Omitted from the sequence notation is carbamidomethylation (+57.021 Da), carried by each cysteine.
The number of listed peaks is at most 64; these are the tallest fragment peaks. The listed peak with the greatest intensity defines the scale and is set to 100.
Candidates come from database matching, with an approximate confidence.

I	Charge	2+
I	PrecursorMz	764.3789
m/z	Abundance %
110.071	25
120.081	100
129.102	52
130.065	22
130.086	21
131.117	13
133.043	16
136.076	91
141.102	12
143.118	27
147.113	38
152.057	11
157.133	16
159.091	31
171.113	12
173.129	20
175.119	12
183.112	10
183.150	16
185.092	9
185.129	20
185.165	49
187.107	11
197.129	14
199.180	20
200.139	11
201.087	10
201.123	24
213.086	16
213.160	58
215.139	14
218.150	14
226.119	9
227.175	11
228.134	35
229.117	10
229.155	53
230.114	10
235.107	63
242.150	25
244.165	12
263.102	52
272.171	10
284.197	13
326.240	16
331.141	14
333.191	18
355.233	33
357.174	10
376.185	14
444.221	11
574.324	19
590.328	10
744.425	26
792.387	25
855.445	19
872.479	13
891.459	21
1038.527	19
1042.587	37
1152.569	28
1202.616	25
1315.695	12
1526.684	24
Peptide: DFINFVSDKEWK (very strong)
Elemental formula: C72H102N16O21
Mass error: +1.8 ppm
Backbone bonds with an ion: 8 of 11
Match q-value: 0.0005
Taxon: Mus musculus
Order taken from the database: D1-F2, S7-D8, K9-E10
Ion assignments: 120.081 imm F; 129.102 y1-H2O; 130.086 y1-NH3; 147.113 y1; 159.091 imm W; 235.107 a2; 263.102 b2; 333.191 y2; 376.185 b3; 444.221 y3-H2O; 590.328 y4; 792.387 y6; 891.459 y7; 1038.527 y8; 1152.569 y9

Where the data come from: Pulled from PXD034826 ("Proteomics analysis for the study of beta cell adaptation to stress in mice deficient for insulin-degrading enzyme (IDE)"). Sample source (organism): Mus musculus. The sample: strain: NOD; material: pancreatic islets. The protease used was trypsin. Spectrometer: timsTOF. These are deconvoluted peaks, so an ion of higher charge, the precursor included, can appear at its 1+ m/z.